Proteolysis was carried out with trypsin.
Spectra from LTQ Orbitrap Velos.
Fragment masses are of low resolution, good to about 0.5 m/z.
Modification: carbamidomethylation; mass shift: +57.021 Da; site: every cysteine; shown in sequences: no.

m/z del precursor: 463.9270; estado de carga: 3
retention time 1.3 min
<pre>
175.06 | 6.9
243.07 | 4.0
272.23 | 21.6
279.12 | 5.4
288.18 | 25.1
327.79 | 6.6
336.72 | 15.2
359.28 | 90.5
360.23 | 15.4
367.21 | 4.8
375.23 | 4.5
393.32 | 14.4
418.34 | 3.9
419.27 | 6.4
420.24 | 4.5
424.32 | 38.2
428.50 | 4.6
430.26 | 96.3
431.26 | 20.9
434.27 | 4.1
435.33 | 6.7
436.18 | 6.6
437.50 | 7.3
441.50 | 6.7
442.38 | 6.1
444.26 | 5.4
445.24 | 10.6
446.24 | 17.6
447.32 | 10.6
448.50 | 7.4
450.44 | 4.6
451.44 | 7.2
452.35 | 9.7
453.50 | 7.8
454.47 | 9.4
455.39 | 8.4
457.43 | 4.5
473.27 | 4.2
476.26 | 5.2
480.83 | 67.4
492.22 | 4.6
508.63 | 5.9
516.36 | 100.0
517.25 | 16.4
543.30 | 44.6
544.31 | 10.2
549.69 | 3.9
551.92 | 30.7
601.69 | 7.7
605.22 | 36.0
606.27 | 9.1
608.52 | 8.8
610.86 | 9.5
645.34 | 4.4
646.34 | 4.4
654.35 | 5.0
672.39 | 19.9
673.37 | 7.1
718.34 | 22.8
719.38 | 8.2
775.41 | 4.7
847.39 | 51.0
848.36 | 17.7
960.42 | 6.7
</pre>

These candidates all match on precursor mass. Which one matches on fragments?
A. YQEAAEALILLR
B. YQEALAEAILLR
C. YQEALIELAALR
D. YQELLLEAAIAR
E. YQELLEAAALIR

Option C, YQEALIELAALR. Count of matched b and y ions: 4 for A, 6 for B, 15 for C, 6 for D and 7 for E.

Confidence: firm
Annotated peaks: 175.06 (y1); 272.23 (y5^2+); 288.18 (y2); 336.72 (y6^2+); 359.28 (y3); 360.23 (y3 isotope); 393.32 (y7^2+); 424.32 (b7^2+); 430.26 (y4); 431.26 (y4 isotope); 480.83 (b8^2+); 492.22 (b4); 516.36 (b9^2+); 543.30 (y5); 544.31 (y5 isotope); 551.92 (b10^2+); 605.22 (b5); 606.27 (b5 isotope); 608.52 (b11^2+); 654.35 (y6-H2O); 672.39 (y6); 673.37 (y6 isotope); 718.34 (b6); 719.38 (b6 isotope); 847.39 (b7); 848.36 (b7 isotope); 960.42 (b8)